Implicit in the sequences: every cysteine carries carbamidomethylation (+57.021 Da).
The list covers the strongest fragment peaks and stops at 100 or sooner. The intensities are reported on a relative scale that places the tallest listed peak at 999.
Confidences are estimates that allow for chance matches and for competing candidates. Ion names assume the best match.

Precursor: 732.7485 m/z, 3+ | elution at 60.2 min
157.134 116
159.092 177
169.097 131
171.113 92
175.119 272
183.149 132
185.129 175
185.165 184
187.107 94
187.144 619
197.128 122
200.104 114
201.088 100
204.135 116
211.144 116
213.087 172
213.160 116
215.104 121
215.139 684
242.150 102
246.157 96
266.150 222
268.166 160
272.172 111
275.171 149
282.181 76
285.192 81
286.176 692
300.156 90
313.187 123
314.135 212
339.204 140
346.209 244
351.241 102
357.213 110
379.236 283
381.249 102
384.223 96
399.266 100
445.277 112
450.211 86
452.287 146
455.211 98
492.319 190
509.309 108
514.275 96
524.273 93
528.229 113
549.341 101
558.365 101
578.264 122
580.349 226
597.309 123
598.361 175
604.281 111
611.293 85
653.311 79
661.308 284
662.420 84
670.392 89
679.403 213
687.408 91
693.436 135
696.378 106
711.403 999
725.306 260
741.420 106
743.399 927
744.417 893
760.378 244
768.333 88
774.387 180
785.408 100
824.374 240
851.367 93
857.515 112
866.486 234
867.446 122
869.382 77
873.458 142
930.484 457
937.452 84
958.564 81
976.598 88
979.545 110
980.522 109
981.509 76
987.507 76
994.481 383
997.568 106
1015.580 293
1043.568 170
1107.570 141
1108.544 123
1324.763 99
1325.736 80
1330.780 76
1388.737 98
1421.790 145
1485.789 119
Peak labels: 175.119 y1, 450.211 y3, 725.306 y5, 824.374 y6, 937.452 y7, 994.481 y8, 1107.570 y9, 1388.737 y12, 1485.789 y13, 743.399 y13^2, 215.139 b2, 286.176 b3, 598.361 b7, 514.275 y4-CH4SO, 661.308 y5-CH4SO, 760.378 y6-CH4SO, 873.458 y7-CH4SO, 930.484 y8-CH4SO, 1043.568 y9-CH4SO, 1421.790 y13-CH4SO, 711.403 y13-CH4SO^2, 197.128 b2-H2O, 268.166 b3-H2O, 381.249 b4-H2O, 452.287 b5-H2O, 509.309 b6-H2O, 580.349 b7-H2O, 693.436 b8-H2O, 958.564 b11-H2O, 187.144 a2, 200.104 AGA internal, 242.150 LAG internal, 266.150 PPA internal, 282.181 ALP internal, 313.187 ALAG internal, 339.204 GALP internal, 379.236 ALPP internal, 492.319 PPALL internal, 549.341 PPALLG internal
First choice: TLALAGALPPALLGLVM(ox)QQM(ox)R 99%
Mods: oxidation on M17 and oxidation on M20
Chemical formula: C97H170N26O27S2
Backbone bonds with an ion: 12 of 20
Species: Frankia alni
Neutral mass: 2195.224 Da
Order not fixed by the main ion series: T1-L2, L4-A7, P10-L12, M17-Q18, Q19-M20

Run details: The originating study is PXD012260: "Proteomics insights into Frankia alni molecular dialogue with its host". Sample from Frankia alni ACN14a. The sample: strain: ACN14a. Protease for the digest: trypsin. Data acquired on Q Exactive.